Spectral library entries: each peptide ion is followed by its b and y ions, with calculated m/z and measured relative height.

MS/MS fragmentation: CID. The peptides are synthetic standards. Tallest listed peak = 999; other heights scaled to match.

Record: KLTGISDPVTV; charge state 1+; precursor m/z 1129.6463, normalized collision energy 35
343.2340 11 b3
400.2554 14 b4
415.2551 39 y4
513.3395 119 b5
530.2820 13 y5
600.3715 53 b6
617.3141 14 y6
715.3985 999 b7
730.3981 10 y7
787.4196 32 y8
812.4512 14 b8
888.4673 43 y9
911.5197 114 b9
1001.5513 25 y10
1012.5673 77 b10

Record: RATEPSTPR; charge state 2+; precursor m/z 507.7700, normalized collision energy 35
175.1190 492 y1
228.1455 31 b2
272.1717 163 y2
278.1479 5 b5 2+
279.1557 46 y5 2+
321.6639 70 b6 2+
329.1932 68 b3
372.1878 84 b7 2+
373.2194 101 y3
394.2009 106 y7 2+
420.7141 250 b8 2+
458.2358 880 b4
460.2514 144 y4
555.2885 7 b5
557.3042 999 y5
642.3206 187 b6
686.3468 65 y6
743.3682 417 b7
787.3945 116 y7
840.4210 365 b8
858.4316 255 y8

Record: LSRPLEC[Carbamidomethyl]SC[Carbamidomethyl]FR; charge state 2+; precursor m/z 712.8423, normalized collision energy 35
201.1234 1 b2
284.1843 36 b5 2+
322.1874 47 y2
357.2245 285 b3
365.1440 17 y5 2+
428.7209 43 b7 2+
454.2773 58 b4
472.2369 44 b8 2+
482.2180 57 y3
486.2073 47 y7 2+
534.7337 121 y8 2+
552.2523 61 b9 2+
567.3613 128 b5
569.2501 87 y4
612.7842 87 y9 2+
625.7864 57 b10 2+
656.3003 68 y10 2+
696.4039 533 b6
729.2807 307 y5
856.4346 62 b7
858.3233 147 y6
943.4666 53 b8
971.4073 44 y7
1068.4601 999 y8
1103.4972 58 b9
1250.5657 116 b10

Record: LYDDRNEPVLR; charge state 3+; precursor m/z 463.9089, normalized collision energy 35
175.1190 4 y1
242.6657 57 y4 2+
277.1547 117 b2
288.2030 14 y2
332.1585 3 b5 2+
364.2085 2 y6 2+
387.2714 24 y3
392.1816 23 b3
442.2591 20 y7 2+
453.7012 129 b7 2+
484.3242 173 y4
499.7725 73 y8 2+
502.2276 8 b8 2+
507.2086 2 b4
551.7618 6 b9 2+
557.2860 999 y9 2+
608.3038 3 b10 2+
613.3668 6 y5
638.8177 276 y10 2+
663.3097 4 b5
727.4097 5 y6
777.3526 2 b6
906.3952 15 b7
998.5378 1 y8

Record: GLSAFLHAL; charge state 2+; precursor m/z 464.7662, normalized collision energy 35
132.1019 11 y1
171.1128 220 b2
203.1390 128 y2
227.1446 25 y4 2+
258.1448 119 b3
329.1819 113 b4
336.1974 6 y6 2+
340.1979 291 y3
379.7134 257 y7 2+
436.2554 200 y8 2+
453.2820 429 y4
476.2504 179 b5
589.3344 203 b6
600.3504 533 y5
671.3875 230 y6
726.3933 205 b7
758.4196 999 y7
797.4304 210 b8
871.5036 1 y8

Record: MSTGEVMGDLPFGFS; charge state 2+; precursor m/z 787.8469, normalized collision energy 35
253.1183 24 y2
310.1397 70 y3
320.1275 16 b3
377.1489 7 b4
457.2082 65 y4
506.1915 99 b5
554.2609 949 y5
605.2599 263 b6
667.3450 501 y6
736.3004 555 b7
793.3219 6 b8
839.3934 698 y8
908.3488 564 b9
970.4339 465 y9
1021.4329 999 b10
1069.5023 199 y10
1118.4857 20 b11
1198.5449 11 y11
1255.5664 23 y12
1265.5541 146 b12
1322.5756 302 b13
1356.6140 78 y13
1443.6461 1 y14
1469.6439 6 b14

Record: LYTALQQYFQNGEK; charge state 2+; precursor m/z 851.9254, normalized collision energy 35
276.1554 17 y2
277.1547 37 b2
333.1768 92 y3
378.2024 124 b3
443.2087 4 y7 2+
447.2198 282 y4
449.2395 155 b4
507.2380 7 y8 2+
562.3235 295 b5
571.2673 78 y9 2+
575.2784 314 y5
663.3279 86 y11 2+
690.3821 391 b6
713.8517 334 y12 2+
722.3468 846 y6
795.3834 109 y13 2+
818.4407 484 b7
885.4101 708 y7
981.5040 437 b8
1013.4687 795 y8
1128.5724 236 b9
1141.5272 999 y9
1254.6113 225 y10
1256.6310 336 b10
1325.6484 274 y11
1370.6740 127 b11
1426.6962 117 y12
1556.7380 232 b13

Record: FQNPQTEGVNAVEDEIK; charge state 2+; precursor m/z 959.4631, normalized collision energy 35
276.1343 70 b2
389.2395 39 y3
390.1772 180 b3
459.2324 1 y8 2+
487.2299 21 b4
504.2664 117 y4
537.2773 1 y10 2+
615.2885 91 b5
633.3090 301 y5
652.3224 5 y12 2+
716.3362 118 b6
716.3517 118 y13 2+
732.3774 198 y6
803.4146 173 y7
845.3788 275 b7
885.9288 46 y16 2+
902.4003 47 b8
917.4575 625 y8
1001.4687 199 b9
1016.5259 114 y9
1073.5474 999 y10
1115.5116 47 b10
1186.5487 83 b11
1202.5900 341 y11
1285.6172 152 b12
1303.6376 332 y12
1414.6598 82 b13
1431.6962 44 y13
1528.7489 941 y14
1529.6866 674 b14
1642.7919 219 y15
1658.7292 34 b15
1771.8134 40 b16

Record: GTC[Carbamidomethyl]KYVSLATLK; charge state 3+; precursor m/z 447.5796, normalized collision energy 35
147.1128 16 y1
159.0764 74 b2
181.1259 5 y3 2+
216.6445 10 y4 2+
224.1047 1 b4 2+
260.1969 16 y2
273.1865 59 y5 2+
305.6363 38 b5 2+
316.7025 282 y6 2+
319.1071 35 b3
355.1705 510 b6 2+
361.2445 154 y3
366.2367 63 y7 2+
398.6866 142 b7 2+
432.2816 625 y4
447.2020 2 b4
455.2286 39 b8 2+
490.7471 56 b9 2+
511.8159 51 y9 2+
541.2710 27 b10 2+
545.3657 232 y5
591.8312 859 y10 2+
597.8130 10 b11 2+
610.2654 88 b5
632.3978 999 y6
642.3550 8 y11 2+
709.3338 193 b6
731.4662 54 y7
796.3658 52 b7
894.5295 4 y8
909.4499 4 b8
980.4870 1 b9
1081.5347 1 b10

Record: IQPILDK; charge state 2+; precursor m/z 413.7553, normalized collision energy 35
147.1128 111 y1
242.1499 107 b2
262.1397 38 y2
293.1840 7 y5 2+
339.2027 18 b3
357.2133 176 y6 2+
375.2238 7 y3
452.2867 7 b4
488.3079 51 y4
565.3708 125 b5
585.3607 245 y5
680.3978 136 b6
713.4192 999 y6

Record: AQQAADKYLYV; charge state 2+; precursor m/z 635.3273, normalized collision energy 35
200.1030 19 b2
281.1496 333 y2
328.1616 26 b3
343.1996 1 y5 2+
357.1825 2 b7 2+
394.2336 21 y3
399.1987 38 b4
436.2316 1 y7 2+
438.7141 7 b8 2+
470.2358 50 b5
495.2562 115 b9 2+
535.7795 45 y9 2+
557.2970 17 y4
576.7878 999 b10 2+
585.2627 92 b6
685.3920 22 y5
713.3577 32 b7
800.4189 50 y6
871.4560 57 y7
876.4210 88 b8
942.4931 51 y8
989.5051 738 b9
1070.5516 57 y9
1152.5684 52 b10

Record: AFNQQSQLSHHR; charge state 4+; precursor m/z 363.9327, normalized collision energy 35
150.4171 1 y3 3+
156.5926 6 y2 2+
175.1190 24 y1
179.4278 1 y4 3+
217.1225 36 y5 3+
219.1128 187 b2
225.1220 11 y3 2+
259.8087 12 y6 3+
268.6380 46 y4 2+
288.8193 63 y7 3+
312.1779 20 y2
325.1801 278 y5 2+
331.5055 63 y8 3+
333.1557 28 b3
374.1917 37 y9 3+
389.2094 365 y6 2+
412.2060 366 y10 3+
426.8707 6 b11 3+
432.7254 999 y7 2+
461.2143 125 b4
461.2289 125 y11 3+
496.7547 74 y8 2+
536.2688 8 y4
560.7839 2 y9 2+
571.2729 2 b10 2+
589.2729 30 b5
617.8054 1 y10 2+
649.3528 2 y5
676.3049 2 b6
691.3396 1 y11 2+
777.4114 1 y6
804.3635 1 b7

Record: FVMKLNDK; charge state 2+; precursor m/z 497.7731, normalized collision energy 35
147.1128 35 y1
245.1370 14 y4 2+
247.1441 201 b2
262.1397 23 y2
309.1845 7 y5 2+
310.1855 5 b5 2+
367.2069 16 b6 2+
374.7047 312 y6 2+
376.1827 139 y3
378.1846 26 b3
424.2390 143 y7 2+
424.7204 143 b7 2+
489.2667 557 y4
506.2795 14 b4
617.3617 200 y5
619.3636 51 b5
733.4066 31 b6
748.4022 999 y6
847.4706 105 y7
848.4335 188 b7

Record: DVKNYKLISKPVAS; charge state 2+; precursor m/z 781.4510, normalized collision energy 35
276.1554 10 y3
343.1976 28 b3
351.2133 16 y7 2+
373.2082 403 y4
407.7553 7 y8 2+
431.2451 3 b7 2+
457.2405 103 b4
471.8028 5 y9 2+
487.7871 3 b8 2+
501.3031 173 y5
531.3031 18 b9 2+
553.3344 37 y10 2+
588.3351 463 y6
595.3506 62 b10 2+
610.3559 102 y11 2+
620.3038 198 b5
643.8770 62 b11 2+
674.4034 342 y12 2+
693.4112 539 b12 2+
701.4192 321 y7
723.9376 925 y13 2+
728.9297 999 b13 2+
748.3988 196 b6
814.5033 314 y8
861.4828 277 b7
942.5983 232 y9
974.5670 659 b8
1061.5990 250 b9
1105.6616 193 y10
1189.6940 692 b10
1219.7045 240 y11
1286.7467 3 b11
1347.7994 12 y12
1385.8151 1 b12
1446.8679 1 y13